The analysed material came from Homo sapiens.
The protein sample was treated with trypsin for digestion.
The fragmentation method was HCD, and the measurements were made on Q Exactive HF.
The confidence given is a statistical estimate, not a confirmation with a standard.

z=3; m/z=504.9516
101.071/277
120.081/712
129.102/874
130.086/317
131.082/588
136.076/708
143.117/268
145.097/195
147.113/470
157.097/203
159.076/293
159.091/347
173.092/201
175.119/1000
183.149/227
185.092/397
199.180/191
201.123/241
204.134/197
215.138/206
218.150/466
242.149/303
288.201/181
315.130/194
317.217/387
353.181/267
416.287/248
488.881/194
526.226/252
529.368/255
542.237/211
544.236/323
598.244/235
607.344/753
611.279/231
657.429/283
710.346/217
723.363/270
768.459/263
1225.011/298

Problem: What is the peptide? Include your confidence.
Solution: SAAENAALQQLVVAK
ID confidence: 99%

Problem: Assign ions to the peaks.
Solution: {"147.113": "y1 +K", "218.150": "y2 +A", "317.217": "y3 +V", "416.287": "y4 +V", "529.368": "y5 +L", "657.429": "y6 +Q", "159.076": "b2 +SA", "544.236": "b6", "129.102": "y1-H2O", "130.086": "y1-NH3", "201.123": "y2-NH3", "768.459": "y7-NH3", "526.226": "b6-H2O", "598.244": "b7-NH3", "710.346": "b8-H2O", "131.082": "a2", "315.130": "internal AEN", "101.071": "immonium Q"}

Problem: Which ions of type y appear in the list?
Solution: y1, y2, y3, y4, y5 and y6.

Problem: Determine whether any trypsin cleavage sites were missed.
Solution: Count: 0.